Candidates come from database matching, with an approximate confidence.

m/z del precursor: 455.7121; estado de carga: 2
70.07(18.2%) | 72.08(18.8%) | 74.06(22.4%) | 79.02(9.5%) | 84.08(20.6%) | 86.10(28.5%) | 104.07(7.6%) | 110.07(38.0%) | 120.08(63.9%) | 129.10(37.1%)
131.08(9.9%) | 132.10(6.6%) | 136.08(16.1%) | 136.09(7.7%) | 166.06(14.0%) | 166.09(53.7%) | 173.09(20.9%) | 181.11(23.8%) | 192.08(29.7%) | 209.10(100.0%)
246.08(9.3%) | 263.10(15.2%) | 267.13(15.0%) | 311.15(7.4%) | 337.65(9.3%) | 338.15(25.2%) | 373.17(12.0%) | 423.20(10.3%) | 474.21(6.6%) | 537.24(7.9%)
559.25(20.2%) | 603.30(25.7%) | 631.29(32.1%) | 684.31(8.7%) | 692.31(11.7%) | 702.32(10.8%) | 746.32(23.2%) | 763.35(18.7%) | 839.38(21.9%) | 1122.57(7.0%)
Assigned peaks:
166.09,y1+ +F
474.21,y4+ +GHN
702.32,y6+ +EV
839.38,y7+ +H
209.10,b2+ +AH
338.15,b3+ +E
631.29,b6+ +VGH
373.17,b7++ +N
263.10,y2-NH3+
684.31,y6-H2O+
181.11,a2+
603.30,a6+
423.20,HEVG internal
72.08,imm. V
110.07,imm. H
120.08,imm. F
Suggested sequence: AHEVGHNF
Assignment confidence: 0.99
Error: +0.4 ppm
Bonds covered: 6 of 7
From protein: Disintegrin and metalloproteinase domain-containing protein 10 (ADAM10, O14672)
Residues: 382-389
Neutral mass: 909.410 Da
Order not fixed by the main ion series: G5-H6

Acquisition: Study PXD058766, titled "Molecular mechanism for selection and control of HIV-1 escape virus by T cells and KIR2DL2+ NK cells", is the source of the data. Organisms in this study: Homo sapiens and Human immunodeficiency virus 1. The sample: strain: CD4.221-C*12:02; material: B lymphoblastoid cells; treatment: HIV-1 NL4-3 PolV472A infection; genotype: virus Pol V472A mutant; time: 3 days post infection; extract: HLA class I peptides (W6/32 immunoprecipitation); fraction: odd fraction pool. The peptides went into the measurement without being digested by a protease. Data acquired on Q Exactive HF.